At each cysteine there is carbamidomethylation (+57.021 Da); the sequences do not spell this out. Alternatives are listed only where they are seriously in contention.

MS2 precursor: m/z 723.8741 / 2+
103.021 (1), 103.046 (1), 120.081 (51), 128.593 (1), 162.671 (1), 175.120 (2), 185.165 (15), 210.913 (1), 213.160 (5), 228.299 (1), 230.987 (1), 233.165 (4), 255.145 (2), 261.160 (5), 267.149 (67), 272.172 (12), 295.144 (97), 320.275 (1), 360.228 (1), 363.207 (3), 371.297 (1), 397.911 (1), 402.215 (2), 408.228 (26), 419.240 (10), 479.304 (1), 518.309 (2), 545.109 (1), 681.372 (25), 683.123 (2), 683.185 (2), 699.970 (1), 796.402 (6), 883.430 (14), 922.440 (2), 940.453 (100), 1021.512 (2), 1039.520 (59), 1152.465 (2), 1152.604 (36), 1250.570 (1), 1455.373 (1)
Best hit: FFLVGSDYVFPR, 99%
Modified residues: none
Molecular formula: C72H99N15O17
Calculated mass: 1445.7343 Da
Precursor mass error: -0.5 ppm
Share of listed intensity explained: 95%
Bond coverage: 10 of 11
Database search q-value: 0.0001
Fragment matches:
ion	m/z
imm(F)	120.081
y1	175.120
int(LV-CO)	185.165
int(LV)	213.160
int(FL-CO)	233.165
y2-NH3	255.145
int(FL)	261.160
a2	267.149
y2	272.172
b2	295.144
int(FLV)	360.228
y3-NH3	402.215
b3	408.228
y3	419.240
y4	518.309
y5	681.372
y6	796.402
y7	883.430
y8-H2O	922.440
y8	940.453
y9-H2O	1021.512
y9	1039.520
y10	1152.604

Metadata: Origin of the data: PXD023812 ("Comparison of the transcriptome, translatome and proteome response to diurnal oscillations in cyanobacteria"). The sample derives from Synechocystis sp. PCC 6803 substr. GT-I. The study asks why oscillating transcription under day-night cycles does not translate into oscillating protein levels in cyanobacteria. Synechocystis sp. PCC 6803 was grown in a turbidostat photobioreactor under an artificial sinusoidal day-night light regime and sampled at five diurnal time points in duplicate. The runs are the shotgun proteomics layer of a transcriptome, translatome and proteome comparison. The sample: strain: PCC 6803 substrain GT-I; material: cells; medium: BG-11; setting: turbidostat photobioreactor, artificial day-night light regime, 7% CO2. Proteolytic enzyme: trypsin. Fragment spectra were generated by HCD and measured on Q Exactive HF.